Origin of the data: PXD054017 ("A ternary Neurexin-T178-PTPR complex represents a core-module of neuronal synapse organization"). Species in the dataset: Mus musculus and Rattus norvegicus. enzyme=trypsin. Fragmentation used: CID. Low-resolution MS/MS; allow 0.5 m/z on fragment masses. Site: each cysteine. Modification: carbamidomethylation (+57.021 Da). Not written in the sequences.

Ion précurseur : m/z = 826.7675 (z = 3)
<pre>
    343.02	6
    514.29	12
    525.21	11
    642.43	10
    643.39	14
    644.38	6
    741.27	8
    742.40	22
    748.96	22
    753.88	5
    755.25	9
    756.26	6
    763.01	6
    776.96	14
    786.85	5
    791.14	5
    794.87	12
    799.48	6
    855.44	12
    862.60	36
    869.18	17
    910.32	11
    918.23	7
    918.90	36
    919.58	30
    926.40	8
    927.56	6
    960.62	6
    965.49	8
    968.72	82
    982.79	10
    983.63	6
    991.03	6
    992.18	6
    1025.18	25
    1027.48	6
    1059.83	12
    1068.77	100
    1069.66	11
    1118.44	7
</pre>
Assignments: 514.29 is y5; 643.39 is y6; 742.40 is y7; 855.44 is y8; 926.40 is y9; 748.96 is y15++; 862.60 is y17++; 968.72 is y19++; 1025.18 is y20++; 1068.77 is y21++; 1118.44 is y22++; 343.02 is b4; 642.43 is b7; 755.25 is b8; 776.96 is b16++; 869.18 is b18++; 525.21 is b6-H2O; 965.49 is b10-NH3; 918.90 is y18++ or b19++; 982.79 is b20++ or b10; 644.38 is y6 isotope; 927.56 is y9 isotope
Proposed sequence: DGAVSLVINLGSGAFEAIVEPVNGK, carrying a sodium ion in place of a proton (+21.982 Da) at an undetermined site (0.90)
Observed mass: 2477.281 Da